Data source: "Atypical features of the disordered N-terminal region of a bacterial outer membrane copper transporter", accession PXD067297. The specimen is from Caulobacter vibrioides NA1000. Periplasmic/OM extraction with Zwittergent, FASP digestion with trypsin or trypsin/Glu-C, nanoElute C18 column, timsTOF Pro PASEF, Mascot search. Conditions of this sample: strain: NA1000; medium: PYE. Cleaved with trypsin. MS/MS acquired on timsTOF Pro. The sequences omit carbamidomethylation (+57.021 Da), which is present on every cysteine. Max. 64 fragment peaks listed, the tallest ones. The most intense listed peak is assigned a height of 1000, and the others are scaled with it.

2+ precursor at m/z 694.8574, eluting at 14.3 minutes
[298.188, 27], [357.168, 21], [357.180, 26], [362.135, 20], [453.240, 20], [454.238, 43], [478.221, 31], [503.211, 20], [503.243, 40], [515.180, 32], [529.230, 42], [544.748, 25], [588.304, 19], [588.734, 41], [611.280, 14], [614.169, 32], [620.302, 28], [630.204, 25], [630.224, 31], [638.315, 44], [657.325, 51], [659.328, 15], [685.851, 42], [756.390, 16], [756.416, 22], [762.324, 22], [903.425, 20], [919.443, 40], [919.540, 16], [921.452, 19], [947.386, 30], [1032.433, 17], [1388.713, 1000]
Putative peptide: LNEIYVKHCGR
Confidence: highly likely, 90%
Bond coverage: 6 of 10 | Source protein: ATP-dependent Clp protease proteolytic subunit (clpP, B8GX16) | Protein positions: 158-168 | Observed mass: 1387.700 Da
Marked peaks: {"529.23": "y4", "657.33": "y5", "756.39": "y6", "919.44": "y7", "638.32": "y10++", "357.18": "b3", "453.24": "b4-NH3", "685.85": "precursor-H2O++", "1388.71": "precursor"}